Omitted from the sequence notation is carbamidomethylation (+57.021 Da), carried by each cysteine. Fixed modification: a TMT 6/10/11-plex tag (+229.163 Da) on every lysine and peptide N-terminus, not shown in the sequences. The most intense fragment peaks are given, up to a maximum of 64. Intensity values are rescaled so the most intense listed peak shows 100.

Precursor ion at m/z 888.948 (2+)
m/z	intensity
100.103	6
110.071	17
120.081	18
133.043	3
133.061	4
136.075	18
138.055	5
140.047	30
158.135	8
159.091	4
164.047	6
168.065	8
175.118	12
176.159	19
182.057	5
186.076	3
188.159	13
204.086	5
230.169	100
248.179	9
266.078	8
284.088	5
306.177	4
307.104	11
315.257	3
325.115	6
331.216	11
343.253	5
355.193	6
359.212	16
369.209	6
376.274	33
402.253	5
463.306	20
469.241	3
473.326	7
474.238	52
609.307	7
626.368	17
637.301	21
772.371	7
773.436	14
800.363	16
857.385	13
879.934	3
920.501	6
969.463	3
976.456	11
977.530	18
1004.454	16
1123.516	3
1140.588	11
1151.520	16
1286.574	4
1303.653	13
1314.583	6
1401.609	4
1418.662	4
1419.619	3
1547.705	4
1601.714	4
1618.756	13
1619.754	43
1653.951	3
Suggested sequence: EDYYGFFYSK
How sure: 99%
Modified residues: only the fixed ones | Formula: C81[13C]8H119N13[15N]2O23 | Explained intensity: 60% | Bonds covered: 9 of 9 | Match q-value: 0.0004 | Protein match: Amidase domain-containing protein (NEMVEDRAFT_v1g188563, A7SDJ7) | Organism: Nematostella vectensis | Measured neutral mass: 1775.881 Da | Order taken from the database: none
Ion assignments: 230.17: whole tag, 474.24: b2, 376.27: y1, 637.30: b3, 463.31: y2, 136.08: Y immonium, 977.53: y6, 120.08: F immonium, 626.37: y3, 1151.52: b7, 800.36: b4, 359.21: b1, 1004.45: b6, 773.44: y4, 1303.65: y8, 857.39: b5, 331.22: a1, 976.46: a6, 1140.59: y7, 609.31: a3, 772.37: a4, 1314.58: b8, 920.50: y5, 1401.61: b9, 879.93: p-H2O^2

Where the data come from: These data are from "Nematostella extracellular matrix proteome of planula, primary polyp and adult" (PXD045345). The sample under study is from Nematostella vectensis. Experimental condition: material: decellularized mesoglea (extracellular matrix). Digested with trypsin. Mass spectrometer used: Q Exactive.